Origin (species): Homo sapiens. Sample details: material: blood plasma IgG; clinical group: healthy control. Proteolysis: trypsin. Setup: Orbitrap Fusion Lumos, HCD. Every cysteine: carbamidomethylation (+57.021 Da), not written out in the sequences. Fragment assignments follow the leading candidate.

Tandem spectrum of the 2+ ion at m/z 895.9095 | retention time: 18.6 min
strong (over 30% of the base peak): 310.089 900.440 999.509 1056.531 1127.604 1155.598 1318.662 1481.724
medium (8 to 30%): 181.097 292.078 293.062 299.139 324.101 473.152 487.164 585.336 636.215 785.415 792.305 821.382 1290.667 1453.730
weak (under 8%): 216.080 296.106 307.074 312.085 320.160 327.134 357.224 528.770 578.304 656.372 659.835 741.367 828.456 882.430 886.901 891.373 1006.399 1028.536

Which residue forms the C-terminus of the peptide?
M, that is, methionine.

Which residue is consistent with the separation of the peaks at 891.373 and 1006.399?
The gap equals 115.026 and corresponds to aspartate (D), which has a residue mass of 115.027.

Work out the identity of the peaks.
1155.598 → b11
310.089 → y2
1318.662 → b12
900.440 → b8
1481.724 → b13
1056.531 → b10
1127.604 → a11
999.509 → b9
636.215 → y4
473.152 → y3
1290.667 → a12
324.101 → int YC
1453.730 → a13
292.078 → y2-H2O
785.415 → b7
792.305 → y6
821.382 → b14^2+
487.164 → int YYC
299.139 → int YY-CO
585.336 → b5
656.372 → b6
327.134 → int YY
659.835 → b12^2+
528.770 → b10^2+
741.367 → b13^2+
578.304 → b11^2+
357.224 → b3
886.901 → p-H2O^2+
320.160 → int GVY
891.373 → y7
296.106 → int YC-CO
882.430 → b8-H2O
1028.536 → a10
1006.399 → y8

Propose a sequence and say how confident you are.
ISRVEAEDVGVYYCM (prob. 99%)

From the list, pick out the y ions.
y2, y3, y4, y6, y7 and y8.

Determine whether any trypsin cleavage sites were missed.
1 (after R3).

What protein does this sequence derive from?
Immunoglobulin kappa variable 2D-28 (IGKV2D-28, P01615), residues 100 to 114 (other genes whose proteins hold it: 6).